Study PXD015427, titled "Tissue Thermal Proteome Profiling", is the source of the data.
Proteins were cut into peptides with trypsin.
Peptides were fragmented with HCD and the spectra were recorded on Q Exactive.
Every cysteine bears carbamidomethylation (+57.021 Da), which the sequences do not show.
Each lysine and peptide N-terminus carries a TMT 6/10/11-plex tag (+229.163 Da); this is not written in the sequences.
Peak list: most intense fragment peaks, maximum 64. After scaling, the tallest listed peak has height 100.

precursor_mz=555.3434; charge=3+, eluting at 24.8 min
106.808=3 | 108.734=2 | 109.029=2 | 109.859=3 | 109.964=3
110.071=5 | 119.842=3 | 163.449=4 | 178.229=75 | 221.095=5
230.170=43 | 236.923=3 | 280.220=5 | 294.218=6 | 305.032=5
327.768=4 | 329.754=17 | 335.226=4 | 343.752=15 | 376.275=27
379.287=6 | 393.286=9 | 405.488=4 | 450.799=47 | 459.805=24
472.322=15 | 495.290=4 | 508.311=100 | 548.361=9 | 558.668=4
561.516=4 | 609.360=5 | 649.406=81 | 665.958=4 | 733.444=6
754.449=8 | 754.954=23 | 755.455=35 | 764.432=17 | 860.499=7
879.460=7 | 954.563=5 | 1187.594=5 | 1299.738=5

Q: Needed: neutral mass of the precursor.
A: That works out to 1663.008 Da: (m/z − 1.00728) × 3.

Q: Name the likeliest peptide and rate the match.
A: KVVDN(+0.98)TTAK (prob. 99%)

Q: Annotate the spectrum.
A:
230.170: whole tag
294.218: b1(2+)
343.752: b2(2+)
376.275: y1
393.286: b3(2+)
450.799: b4(2+)
508.311: b5(2+)
548.361: y3
609.360: b7(2+)
649.406: y4
764.432: y5
879.460: y6

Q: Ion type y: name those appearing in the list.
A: y1, y3, y4, y5 and y6.

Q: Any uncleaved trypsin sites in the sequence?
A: The number of missed sites is 1: after K1.

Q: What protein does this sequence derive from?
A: Ras-related protein Rab-1B (Rab1b, P10536), residues 129 to 137 (shared; other genes: 1).

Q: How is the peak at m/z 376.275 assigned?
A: That peak, m/z 376.275, is y1: the last residue (K), charge 1+.